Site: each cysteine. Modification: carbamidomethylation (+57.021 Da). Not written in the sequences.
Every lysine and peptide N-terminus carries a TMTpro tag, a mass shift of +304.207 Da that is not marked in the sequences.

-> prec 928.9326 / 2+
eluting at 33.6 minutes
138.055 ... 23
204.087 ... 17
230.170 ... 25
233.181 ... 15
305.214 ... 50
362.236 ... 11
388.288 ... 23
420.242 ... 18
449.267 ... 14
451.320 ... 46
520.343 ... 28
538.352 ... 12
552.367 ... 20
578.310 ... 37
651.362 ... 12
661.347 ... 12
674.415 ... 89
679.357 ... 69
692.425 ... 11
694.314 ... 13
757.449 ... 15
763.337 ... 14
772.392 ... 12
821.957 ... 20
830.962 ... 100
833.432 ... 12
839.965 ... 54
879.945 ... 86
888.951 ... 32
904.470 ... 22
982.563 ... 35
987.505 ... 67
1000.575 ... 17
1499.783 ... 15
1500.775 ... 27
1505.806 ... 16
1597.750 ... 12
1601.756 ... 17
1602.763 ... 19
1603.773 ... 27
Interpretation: GSETPGAT[Phospho]PGS[Phospho]K (confidence 90%)
Modifications: phosphorylation on T8 and phosphorylation on S11; Share of listed intensity explained: 49%; Cleavages seen: 8 of 11; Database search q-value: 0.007; Organism: Homo sapiens; Neutral mass: 1855.851 Da
What each peak is: 674.415: y4-H3PO4+, 879.945: parent-H3PO4++, 679.357: b4+, 987.505: b8-H3PO4+, 305.214: cleaved tag, 451.320: y1+, 578.310: b3+, 520.343: y2-H3PO4+, 904.470: b7+, 449.267: b2+, 651.362: a4+, 772.392: y4+, 661.347: b4-H2O+, 833.432: b6+, 362.236: b1+

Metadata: Sample: Homo sapiens. Proteolysis: trypsin. Run on Orbitrap Exploris 480, fragmented with HCD.